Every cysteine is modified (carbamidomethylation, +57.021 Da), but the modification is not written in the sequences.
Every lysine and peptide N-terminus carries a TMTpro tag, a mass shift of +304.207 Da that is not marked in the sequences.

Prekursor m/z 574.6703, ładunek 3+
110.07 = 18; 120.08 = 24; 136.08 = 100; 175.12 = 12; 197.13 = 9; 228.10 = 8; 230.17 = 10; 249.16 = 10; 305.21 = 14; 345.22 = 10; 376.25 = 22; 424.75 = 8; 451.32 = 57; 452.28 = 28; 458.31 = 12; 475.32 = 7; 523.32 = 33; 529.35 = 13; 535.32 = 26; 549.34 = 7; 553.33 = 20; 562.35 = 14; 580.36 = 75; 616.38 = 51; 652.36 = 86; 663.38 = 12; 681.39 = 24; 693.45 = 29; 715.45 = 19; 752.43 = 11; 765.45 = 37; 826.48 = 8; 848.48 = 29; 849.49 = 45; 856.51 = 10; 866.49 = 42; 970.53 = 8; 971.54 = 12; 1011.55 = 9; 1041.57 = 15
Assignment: AFELTYLEK [almost certain]
Chemical formula: C69[13C]14H130N12[15N]4O22
Calculated mass: 1720.9897 Da
Intensity explained: 59%
Backbone bonds with an ion: 8 of 8
Protein match: FH1/FH2 domain-containing protein 3 isoform X1 (FHOD3, A0A9F5ITR7)
Position in protein: 428-436
Species: Python bivittatus
Observed mass: 1720.989 Da
Stretches of unproven order: none
Assigned peaks:
110.07 = 18 "unknown"; 120.08 = 24 "imm F"; 136.08 = 100 "imm Y"; 175.12 = 12 "unknown"; 197.13 = 9 "unknown"; 228.10 = 8 "unknown"; 230.17 = 10 "unknown"; 249.16 = 10 "unknown"; 305.21 = 14 "cleaved tag"; 345.22 = 10 "unknown"; 376.25 = 22 "b1"; 424.75 = 8 "unknown"; 451.32 = 57 "y1"; 452.28 = 28 "unknown"; 458.31 = 12 "unknown"; 475.32 = 7 "unknown"; 523.32 = 33 "b2"; 529.35 = 13 "unknown"; 535.32 = 26 "unknown"; 549.34 = 7 "unknown"; 553.33 = 20 "unknown"; 562.35 = 14 "y2-H2O"; 580.36 = 75 "y2"; 616.38 = 51 "unknown"; 652.36 = 86 "b3"; 663.38 = 12 "unknown"; 681.39 = 24 "unknown"; 693.45 = 29 "y3"; 715.45 = 19 "unknown"; 752.43 = 11 "unknown"; 765.45 = 37 "b4"; 826.48 = 8 "unknown"; 848.48 = 29 "b5-H2O"; 849.49 = 45 "unknown"; 856.51 = 10 "y4"; 866.49 = 42 "b5"; 970.53 = 8 "unknown"; 971.54 = 12 "unknown"; 1011.55 = 9 "b6-H2O"; 1041.57 = 15 "unknown"

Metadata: Sample: Python bivittatus. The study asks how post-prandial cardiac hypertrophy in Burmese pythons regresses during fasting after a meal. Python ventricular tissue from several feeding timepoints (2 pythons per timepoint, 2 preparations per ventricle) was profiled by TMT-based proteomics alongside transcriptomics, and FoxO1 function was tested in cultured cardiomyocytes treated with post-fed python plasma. Conditions of this sample: material: heart ventricle tissue; mixed: pooled feeding timepoints (TMT multiplex). The proteins had been digested by trypsin. Source instrument: Q Exactive HF-X. Multiply charged fragments may be listed at their singly charged m/z, since the data were charge-deconvoluted.